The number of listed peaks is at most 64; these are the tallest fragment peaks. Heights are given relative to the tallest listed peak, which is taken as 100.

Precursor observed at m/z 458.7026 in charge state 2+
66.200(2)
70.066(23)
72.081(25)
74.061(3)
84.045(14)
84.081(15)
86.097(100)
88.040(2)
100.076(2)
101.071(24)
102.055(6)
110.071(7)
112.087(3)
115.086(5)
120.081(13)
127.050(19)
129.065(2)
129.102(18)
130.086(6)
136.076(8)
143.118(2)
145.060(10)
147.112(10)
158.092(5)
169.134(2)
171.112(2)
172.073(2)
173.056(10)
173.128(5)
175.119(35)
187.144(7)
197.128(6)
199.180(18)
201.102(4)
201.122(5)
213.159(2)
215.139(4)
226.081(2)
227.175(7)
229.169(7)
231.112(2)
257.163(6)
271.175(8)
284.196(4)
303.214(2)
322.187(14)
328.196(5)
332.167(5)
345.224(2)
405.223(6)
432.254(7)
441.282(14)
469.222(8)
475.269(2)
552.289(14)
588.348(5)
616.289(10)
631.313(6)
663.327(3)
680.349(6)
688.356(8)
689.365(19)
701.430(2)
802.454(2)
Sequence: GDQFM[+15.9949]FR 99%
Calculated mass: 915.3909 Da
Share of listed intensity explained: 29%
Bonds covered: 5 of 6
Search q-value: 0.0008
Protein match: Calcium/calmodulin-dependent protein kinase type IV (Camk4, P08414)
Position in protein: 242-248
Taxon: Mus musculus
Residues whose order the peaks leave open: G1-D2
Peak assignments: immonium Q-17 (84.05); immonium D (88.04); immonium Q (101.07); immonium R-17 (112.09); immonium F (120.08); a2 (145.06); y1-17 (158.09); b2 (173.06); y1 (175.12); y2 (322.19); y3-64 (405.22); y3 (469.22); y4-64 (552.29); y4 (616.29); y5-64 (680.35)

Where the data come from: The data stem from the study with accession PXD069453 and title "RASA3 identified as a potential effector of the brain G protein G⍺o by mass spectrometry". Sample from Mus musculus. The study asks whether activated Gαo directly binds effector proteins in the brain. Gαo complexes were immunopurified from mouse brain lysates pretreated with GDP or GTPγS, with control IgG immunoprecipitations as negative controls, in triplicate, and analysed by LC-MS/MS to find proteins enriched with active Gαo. Recorded for this sample: material: whole brain lysate immunoprecipitate; treatment: anti-Gαo IP, GTPγS; dose: 100 µM nucleotide; extract: gel plug in-gel tryptic digest. Proteins were digested with trypsin. Run on Q Exactive Plus.